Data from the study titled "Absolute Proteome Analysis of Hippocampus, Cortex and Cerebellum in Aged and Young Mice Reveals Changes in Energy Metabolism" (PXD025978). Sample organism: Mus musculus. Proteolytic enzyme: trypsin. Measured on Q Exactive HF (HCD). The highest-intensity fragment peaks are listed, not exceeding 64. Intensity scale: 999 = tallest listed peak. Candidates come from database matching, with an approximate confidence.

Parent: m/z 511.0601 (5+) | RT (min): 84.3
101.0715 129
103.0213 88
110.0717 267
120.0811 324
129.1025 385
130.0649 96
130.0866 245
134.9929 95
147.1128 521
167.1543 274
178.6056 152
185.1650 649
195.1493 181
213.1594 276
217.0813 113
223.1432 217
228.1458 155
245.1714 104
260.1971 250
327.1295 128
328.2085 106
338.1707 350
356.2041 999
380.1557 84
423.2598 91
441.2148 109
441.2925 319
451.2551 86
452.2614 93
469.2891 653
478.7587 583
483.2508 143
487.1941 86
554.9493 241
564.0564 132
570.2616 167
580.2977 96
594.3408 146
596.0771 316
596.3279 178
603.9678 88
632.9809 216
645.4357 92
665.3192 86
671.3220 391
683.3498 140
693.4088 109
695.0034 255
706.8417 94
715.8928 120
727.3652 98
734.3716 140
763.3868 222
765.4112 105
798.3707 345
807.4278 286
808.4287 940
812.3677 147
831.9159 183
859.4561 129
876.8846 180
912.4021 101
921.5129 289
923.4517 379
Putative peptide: RAQLADSFHLQQFFRDSDELK
Estimated probability: 99%
Elemental formula: C113H171N33O35; Calculated mass: 2550.2615 Da; Precursor error: +1.0 ppm; Cleavages seen: 11 of 20; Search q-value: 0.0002; Species: Mus musculus; Residues the ladder does not order: R1-A2, Q11-E19
Peak annotations: 147.1128 y1, 260.1971 y2, 706.8417 y11^2+, 763.3868 y12^2+, 831.9159 y13^2+, 554.9493 y13^3+, 603.9678 y14^3+, 632.9809 y15^3+, 671.3220 y16^3+, 695.0034 y17^3+, 228.1458 b2, 356.2041 b3, 178.6056 b3^2+, 469.2891 b4, 129.1025 y1-H2O, 130.0866 y1-NH3, 452.2614 b4-NH3, 328.2085 a3, 441.2925 a4, 487.1941 internal DSFH, 101.0715 immonium Q, 110.0717 immonium H, 120.0811 immonium F